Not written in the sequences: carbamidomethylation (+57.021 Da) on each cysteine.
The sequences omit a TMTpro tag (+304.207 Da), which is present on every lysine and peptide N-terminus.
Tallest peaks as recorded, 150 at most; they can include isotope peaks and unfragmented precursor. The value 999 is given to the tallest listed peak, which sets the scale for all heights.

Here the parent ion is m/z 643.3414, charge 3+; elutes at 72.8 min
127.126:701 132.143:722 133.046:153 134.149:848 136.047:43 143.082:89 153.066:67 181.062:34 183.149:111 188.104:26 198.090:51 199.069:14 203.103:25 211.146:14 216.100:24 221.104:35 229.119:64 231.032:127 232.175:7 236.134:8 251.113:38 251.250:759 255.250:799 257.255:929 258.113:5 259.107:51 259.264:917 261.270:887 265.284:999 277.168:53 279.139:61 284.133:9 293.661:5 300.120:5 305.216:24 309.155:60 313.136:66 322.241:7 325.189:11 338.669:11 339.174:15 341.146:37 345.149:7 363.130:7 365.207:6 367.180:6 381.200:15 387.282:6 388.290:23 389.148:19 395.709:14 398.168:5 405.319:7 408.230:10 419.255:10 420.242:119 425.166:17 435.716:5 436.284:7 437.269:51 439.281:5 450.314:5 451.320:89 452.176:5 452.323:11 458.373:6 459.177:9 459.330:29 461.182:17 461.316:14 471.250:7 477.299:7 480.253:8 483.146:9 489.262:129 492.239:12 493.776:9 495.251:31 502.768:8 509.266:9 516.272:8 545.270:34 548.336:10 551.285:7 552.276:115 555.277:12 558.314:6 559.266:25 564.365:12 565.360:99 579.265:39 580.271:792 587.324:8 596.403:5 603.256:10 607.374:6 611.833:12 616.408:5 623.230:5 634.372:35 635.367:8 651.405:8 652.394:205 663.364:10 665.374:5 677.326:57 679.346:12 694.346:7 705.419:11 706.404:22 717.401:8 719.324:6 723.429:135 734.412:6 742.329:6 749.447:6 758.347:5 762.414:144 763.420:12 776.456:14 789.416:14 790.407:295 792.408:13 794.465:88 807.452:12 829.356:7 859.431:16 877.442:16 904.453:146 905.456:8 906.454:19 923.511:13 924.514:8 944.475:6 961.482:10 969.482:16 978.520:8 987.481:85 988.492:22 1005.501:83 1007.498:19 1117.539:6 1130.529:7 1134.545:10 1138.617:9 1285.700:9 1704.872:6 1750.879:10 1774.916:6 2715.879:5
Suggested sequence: DCPLNTEAASNK (prob. 0.99)
Mods: only the fixed ones | Calculated mass: 1926.9966 Da | Mass error: +3.0 ppm | Bonds covered: 11 of 11 | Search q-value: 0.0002 | Observed mass: 1927.002 Da
Labelled peaks: 134.15 is tag reporter | 580.27 is b2+ | 132.14 is tag reporter | 127.13 is tag reporter | 790.41 is b4+ | 652.39 is y3+ | 904.45 is b5+ | 762.41 is a4+ | 723.43 is y4+ | 420.24 is b1+ | 552.28 is a2+ | 565.36 is y2+ | 451.32 is y1+ | 794.47 is y5+ | 987.48 is b6-H2O+ | 1005.50 is b6+ | 677.33 is b3+ | 305.22 is tag ion | 706.40 is y4-NH3+ | 988.49 is b6-H2O+ M+1 | 776.46 is y5-H2O+ | 923.51 is y6+ | 555.28 is int PLNTE | 763.42 is a4+ M+1 | 705.42 is y4-H2O+ | 452.32 is y1+ M+1 | 325.19 is int PLN | 1134.55 is b7+ | 548.34 is y2-NH3+ | 1138.62 is y8+ | 905.46 is b5+ M+1 | 635.37 is y3-NH3+ | 924.51 is y6+ M+1

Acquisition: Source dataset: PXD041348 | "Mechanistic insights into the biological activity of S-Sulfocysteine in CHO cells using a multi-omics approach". This one is from Cricetulus griseus. Conditions of this sample: run type: fraction series; strain: CHO-K1 GS; material: cells; extract: tryptic peptides, high pH reversed-phase fraction; fraction: fraction 2. The digesting enzyme was trypsin. The experiment used timsTOF Pro as its mass spectrometer.